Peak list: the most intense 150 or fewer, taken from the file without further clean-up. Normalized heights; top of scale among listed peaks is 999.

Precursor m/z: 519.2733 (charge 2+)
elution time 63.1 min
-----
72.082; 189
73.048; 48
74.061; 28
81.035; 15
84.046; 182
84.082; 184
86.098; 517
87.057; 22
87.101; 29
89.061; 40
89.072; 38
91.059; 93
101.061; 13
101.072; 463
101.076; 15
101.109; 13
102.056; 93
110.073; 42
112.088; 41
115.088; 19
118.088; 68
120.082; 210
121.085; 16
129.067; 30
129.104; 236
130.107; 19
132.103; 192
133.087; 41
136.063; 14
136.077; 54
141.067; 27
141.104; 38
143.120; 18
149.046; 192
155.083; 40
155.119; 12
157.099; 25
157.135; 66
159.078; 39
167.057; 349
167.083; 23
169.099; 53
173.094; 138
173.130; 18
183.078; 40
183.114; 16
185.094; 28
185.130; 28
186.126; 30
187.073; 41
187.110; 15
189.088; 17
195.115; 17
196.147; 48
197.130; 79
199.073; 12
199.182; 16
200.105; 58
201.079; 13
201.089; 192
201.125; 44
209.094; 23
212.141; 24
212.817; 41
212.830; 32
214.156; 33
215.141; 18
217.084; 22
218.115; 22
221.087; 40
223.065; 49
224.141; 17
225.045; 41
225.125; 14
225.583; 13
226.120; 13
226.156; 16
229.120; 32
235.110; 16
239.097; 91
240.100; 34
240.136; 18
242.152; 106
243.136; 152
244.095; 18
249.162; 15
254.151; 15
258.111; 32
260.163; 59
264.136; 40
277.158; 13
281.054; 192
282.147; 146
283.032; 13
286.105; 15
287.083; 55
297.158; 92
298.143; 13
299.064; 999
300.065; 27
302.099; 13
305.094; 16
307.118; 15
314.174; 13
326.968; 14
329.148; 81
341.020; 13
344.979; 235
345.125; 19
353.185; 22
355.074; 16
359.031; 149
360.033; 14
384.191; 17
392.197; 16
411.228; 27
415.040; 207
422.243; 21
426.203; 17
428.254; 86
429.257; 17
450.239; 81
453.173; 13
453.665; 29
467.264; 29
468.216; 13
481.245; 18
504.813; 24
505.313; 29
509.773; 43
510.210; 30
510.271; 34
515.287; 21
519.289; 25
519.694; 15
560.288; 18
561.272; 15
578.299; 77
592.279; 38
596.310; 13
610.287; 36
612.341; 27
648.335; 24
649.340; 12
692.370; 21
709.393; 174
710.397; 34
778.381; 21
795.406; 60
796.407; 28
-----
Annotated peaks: 132.103 y1, 260.163 y2, 428.254 y4, 515.287 y5, 612.341 y6, 709.393 y7, 201.089 b2, 329.148 b3, 426.203 b4, 610.287 b6, 778.381 b8, 242.152 y2-H2O, 243.136 y2-NH3, 314.174 y3-NH3, 411.228 y4-NH3, 692.370 y7-NH3, 183.078 b2-H2O, 592.279 b6-H2O, 173.094 a2, 264.136 internal PPS-H2O, 282.147 internal PPS, 297.158 internal PAQ, 353.185 internal PSPA, 384.191 internal SPAQ, 450.239 internal PPSPA, 481.245 internal PSPAQ, 578.299 internal PPSPAQ, 84.046 immonium E-H2O, 86.098 immonium L/I, 101.072 immonium Q, 102.056 immonium E, 87.101 immonium L/I iso1, 429.257 y4 iso1, 710.397 y7 iso1
Best candidate: AEQPPSPAQL
Certainty: very strong
Theoretical neutral mass: 1036.5189 Da
Bond coverage: 7 of 9

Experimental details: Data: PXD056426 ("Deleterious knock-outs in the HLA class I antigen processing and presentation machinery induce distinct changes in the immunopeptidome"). Species: Homo sapiens. Recorded for this sample: strain: HAP1; material: cultured cells; extract: HLA class I immunopeptides (W6/32 immunoprecipitation). These peptides were analyzed without prior protease digestion. Which instrument and fragmentation? Q Exactive HF and HCD.